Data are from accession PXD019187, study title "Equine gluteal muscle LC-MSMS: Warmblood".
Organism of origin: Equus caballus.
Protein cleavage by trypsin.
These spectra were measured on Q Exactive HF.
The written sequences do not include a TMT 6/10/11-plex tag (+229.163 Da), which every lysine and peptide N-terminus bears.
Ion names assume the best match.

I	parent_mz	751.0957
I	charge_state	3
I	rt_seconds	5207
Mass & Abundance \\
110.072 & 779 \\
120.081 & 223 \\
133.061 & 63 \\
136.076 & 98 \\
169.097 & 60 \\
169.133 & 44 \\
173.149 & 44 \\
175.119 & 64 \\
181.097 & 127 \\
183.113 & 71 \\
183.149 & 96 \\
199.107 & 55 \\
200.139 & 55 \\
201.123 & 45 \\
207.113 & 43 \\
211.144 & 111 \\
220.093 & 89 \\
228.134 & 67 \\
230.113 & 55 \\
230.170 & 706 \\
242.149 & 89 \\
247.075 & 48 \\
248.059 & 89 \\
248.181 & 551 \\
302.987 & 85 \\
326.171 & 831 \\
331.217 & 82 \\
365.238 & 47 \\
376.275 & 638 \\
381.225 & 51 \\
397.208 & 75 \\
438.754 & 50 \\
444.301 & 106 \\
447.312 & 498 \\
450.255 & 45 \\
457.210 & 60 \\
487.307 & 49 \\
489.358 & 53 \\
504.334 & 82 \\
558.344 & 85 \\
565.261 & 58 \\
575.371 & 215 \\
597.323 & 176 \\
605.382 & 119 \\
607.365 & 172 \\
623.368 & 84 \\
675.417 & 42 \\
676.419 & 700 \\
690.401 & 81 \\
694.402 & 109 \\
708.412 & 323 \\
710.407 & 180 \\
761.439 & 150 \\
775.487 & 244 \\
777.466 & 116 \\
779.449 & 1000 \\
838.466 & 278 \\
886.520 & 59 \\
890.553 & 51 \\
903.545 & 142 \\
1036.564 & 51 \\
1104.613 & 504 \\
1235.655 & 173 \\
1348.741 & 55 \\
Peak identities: y1 376.275; y2 447.312; y3 575.371; y4 676.419; y5 775.487; y6 903.545; b1 331.217; b2 444.301; b3 607.365; b4 708.412; b5 779.449; b8 1104.613; b9 1235.655; b10 1348.741; y3-NH3 558.344; y6-NH3 886.520; b4-H2O 690.401; b5-H2O 761.439; int AP 169.097; int VT-H2O 183.113; int PL-CO 183.149; int QV-CO 200.139; int VT 201.123; int PL 211.144; int QV 228.134; int TQ 230.113; int LQ 242.149; int DM 247.075; int PLD 326.171; int APLD 397.208; int PLDM 457.210; imm(Y) 136.076; whole tag 230.170
Peptide call: TIYTAPLDMLQVTQAK (0.99)
Mods: only the fixed ones | Calculated mass: 2250.2699 Da | From protein: Nebulin (NEB, F6U1P4) | Location: 887-902 | Organism: Equus caballus | Residues the ladder does not order: P6-D8